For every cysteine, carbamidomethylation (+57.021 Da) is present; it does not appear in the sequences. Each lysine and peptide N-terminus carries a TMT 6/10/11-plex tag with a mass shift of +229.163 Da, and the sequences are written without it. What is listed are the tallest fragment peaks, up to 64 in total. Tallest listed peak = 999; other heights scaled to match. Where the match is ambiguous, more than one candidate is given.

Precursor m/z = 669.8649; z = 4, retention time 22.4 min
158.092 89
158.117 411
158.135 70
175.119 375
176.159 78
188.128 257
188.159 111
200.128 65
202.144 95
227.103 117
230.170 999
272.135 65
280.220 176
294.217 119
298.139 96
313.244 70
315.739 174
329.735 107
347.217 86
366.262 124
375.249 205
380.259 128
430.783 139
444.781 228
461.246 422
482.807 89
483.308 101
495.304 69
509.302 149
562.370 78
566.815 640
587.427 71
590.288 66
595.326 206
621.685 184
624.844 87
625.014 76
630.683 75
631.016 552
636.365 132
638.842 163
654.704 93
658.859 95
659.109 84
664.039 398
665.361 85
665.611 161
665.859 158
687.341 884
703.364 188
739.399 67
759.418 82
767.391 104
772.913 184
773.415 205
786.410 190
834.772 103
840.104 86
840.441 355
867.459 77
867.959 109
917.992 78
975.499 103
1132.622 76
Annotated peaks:
175.119	y1 +R
461.246	y4 +ATN
590.288	y5 +E
687.341	y6 +P
786.410	y7 +V
636.365	y9²⁺ +QK
772.913	y12²⁺ +GSE
587.427	b1 +K
294.217	b1²⁺
329.735	b2²⁺ +A
380.259	b3²⁺ +T
444.781	b4²⁺ +E
509.302	b5²⁺ +E
1132.622	b6 +D
566.815	b6²⁺
595.326	b7²⁺ +G
638.842	b8²⁺ +S
703.364	b9²⁺ +E
767.391	b10²⁺ +Q
631.016	b11³⁺ +K
664.039	b12³⁺ +V
739.399	b14³⁺ +PE
158.092	y1-NH3
272.135	y2-NH3
665.361	prec-H2O⁴⁺
665.611	prec-NH3⁴⁺
227.103	int(PE)
298.139	int(PEA)
230.170	whole tag
665.859	prec-NH3⁴⁺ M+1
773.415	y12²⁺ M+1
Peptide: KATEEDGSEQKVPEATNR, near certain
Elemental formula: C104[13C]12H193N28[15N]3O40 | Matched intensity: 64% | Bond coverage: 15 of 17 | Observed mass: 2675.430 Da | Order not fixed by the main ion series: A15-N17

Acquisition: Organism: Mus musculus. Sample conditions: strain: C57BL/6 background; material: tibialis anterior muscle; health: mixed: healthy and Duchenne muscular dystrophy models; multiplexed genotypes: wild type, mdx, mdx52 (3 mice each); fraction: IEF fraction 57. The digesting enzyme was trypsin. MS/MS on Q Exactive, fragmentation by HCD.